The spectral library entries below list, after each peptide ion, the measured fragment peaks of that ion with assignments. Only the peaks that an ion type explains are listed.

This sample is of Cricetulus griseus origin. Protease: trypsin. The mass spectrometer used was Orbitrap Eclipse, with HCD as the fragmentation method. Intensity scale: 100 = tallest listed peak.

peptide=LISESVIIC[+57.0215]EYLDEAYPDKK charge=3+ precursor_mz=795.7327
mz:199.180 ab:100.0 (a2)
mz:217.081 ab:9.4 (int(SE))
mz:227.176 ab:31.0 (b2)
mz:275.207 ab:15.5 (y2)
mz:286.102 ab:9.7 (int(SES-H2O))
mz:300.192 ab:8.2 (int(SVI))
mz:304.113 ab:13.7 (int(SES))
mz:403.181 ab:21.6 (int(SESV))
mz:487.286 ab:43.1 (y4)
mz:633.321 ab:6.2 (y5-NH3)
mz:650.346 ab:9.2 (y5)
mz:822.377 ab:7.3 (y13++)
mz:832.412 ab:8.7 (y7-H2O)
mz:850.424 ab:12.4 (y7)
mz:878.935 ab:14.6 (y14++)
mz:965.456 ab:19.5 (y8)
mz:1078.540 ab:13.6 (y9)
mz:1080.027 ab:25.1 (y18++)
mz:1223.597 ab:7.0 (y10-H2O)
mz:1241.610 ab:15.4 (y10)
mz:1370.654 ab:8.5 (y11)
mz:1530.673 ab:31.7 (y12)
mz:1643.778 ab:23.7 (y13)
Confidence in the match: 99%